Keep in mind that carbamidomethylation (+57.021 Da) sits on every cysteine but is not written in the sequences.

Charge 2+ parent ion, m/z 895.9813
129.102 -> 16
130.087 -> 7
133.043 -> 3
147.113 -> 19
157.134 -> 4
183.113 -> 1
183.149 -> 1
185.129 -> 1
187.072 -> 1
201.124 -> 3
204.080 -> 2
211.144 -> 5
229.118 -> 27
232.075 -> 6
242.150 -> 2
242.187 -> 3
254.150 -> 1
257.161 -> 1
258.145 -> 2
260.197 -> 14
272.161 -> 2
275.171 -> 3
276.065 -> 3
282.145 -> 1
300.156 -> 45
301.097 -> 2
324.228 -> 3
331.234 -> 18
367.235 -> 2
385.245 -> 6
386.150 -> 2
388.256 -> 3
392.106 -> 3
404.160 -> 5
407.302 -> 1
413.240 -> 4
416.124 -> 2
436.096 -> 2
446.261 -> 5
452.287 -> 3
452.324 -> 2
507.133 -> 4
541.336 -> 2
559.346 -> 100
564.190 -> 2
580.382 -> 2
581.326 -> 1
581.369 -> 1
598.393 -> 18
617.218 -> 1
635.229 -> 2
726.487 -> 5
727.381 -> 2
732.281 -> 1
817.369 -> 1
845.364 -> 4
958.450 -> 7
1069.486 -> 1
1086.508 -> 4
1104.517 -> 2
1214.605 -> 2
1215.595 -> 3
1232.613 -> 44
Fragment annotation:
  147.113 y1 +K
  275.171 y2 +Q
  300.156 b3 +IGE
  413.240 b4 +L
  129.102 y1-H2O
  130.087 y1-NH3
  257.161 y2-H2O
  258.145 y2-NH3
  282.145 b3-H2O
  272.161 a3
  385.245 a4
Putative peptide: IGELERTLSAVSMQQK as its M+1 isotope
Probability: 50%
Alternatives: none in contention

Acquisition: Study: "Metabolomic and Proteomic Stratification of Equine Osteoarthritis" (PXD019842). The sample was obtained from Equus caballus. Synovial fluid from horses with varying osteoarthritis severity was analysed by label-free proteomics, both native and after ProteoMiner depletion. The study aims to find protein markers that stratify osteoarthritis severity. Sample details: material: synovial fluid; extract: native (no depletion). The protease used was trypsin. Source instrument: Q Exactive.